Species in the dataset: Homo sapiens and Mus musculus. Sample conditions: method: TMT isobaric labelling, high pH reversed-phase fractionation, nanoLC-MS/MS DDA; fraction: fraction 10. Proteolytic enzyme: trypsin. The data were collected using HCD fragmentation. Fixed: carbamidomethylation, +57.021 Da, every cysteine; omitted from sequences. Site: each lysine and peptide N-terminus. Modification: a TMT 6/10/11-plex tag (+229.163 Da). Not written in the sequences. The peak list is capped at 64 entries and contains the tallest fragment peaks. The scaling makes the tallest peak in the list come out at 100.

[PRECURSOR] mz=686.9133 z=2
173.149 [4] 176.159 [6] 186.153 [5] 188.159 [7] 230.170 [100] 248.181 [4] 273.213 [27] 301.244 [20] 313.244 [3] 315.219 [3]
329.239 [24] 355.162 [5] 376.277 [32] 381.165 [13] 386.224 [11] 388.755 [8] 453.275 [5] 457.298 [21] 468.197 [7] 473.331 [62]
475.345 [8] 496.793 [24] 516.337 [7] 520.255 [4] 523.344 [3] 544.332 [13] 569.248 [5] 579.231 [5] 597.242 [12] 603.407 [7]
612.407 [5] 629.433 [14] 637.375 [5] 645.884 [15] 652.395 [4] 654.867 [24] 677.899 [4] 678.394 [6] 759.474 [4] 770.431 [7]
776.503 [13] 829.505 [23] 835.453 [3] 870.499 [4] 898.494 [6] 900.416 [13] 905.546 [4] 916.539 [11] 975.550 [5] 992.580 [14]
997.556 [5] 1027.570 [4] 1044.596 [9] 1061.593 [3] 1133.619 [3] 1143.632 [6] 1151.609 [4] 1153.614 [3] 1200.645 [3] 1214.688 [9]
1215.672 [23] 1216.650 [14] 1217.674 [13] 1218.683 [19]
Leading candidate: VQSPEQVK (firm)
Mods: only the fixed ones
Formula: C55[13C]8H107N13[15N]2O18
Calculated monoisotopic mass: 1371.8128 Da
Cleavages seen: 6 of 7
Organism: Mus musculus
Specificity: one end was not made by the enzyme
Order taken from the database: P4-E5
Labelled peaks: intact tag 230.170 | y1 376.277 | b1 329.239 | y5 829.505 | b2 457.298 | a1 301.244 | b3 544.332 | y6 916.539 | y7 1044.596 | y2 475.345 | b5 770.431 | y3 603.407 | a3 516.337 | b6 898.494 | precursor-NH3²⁺ 678.394 | internal-PEQ 355.162 | b7 997.556 | y7-NH3 1027.570 | a6 870.499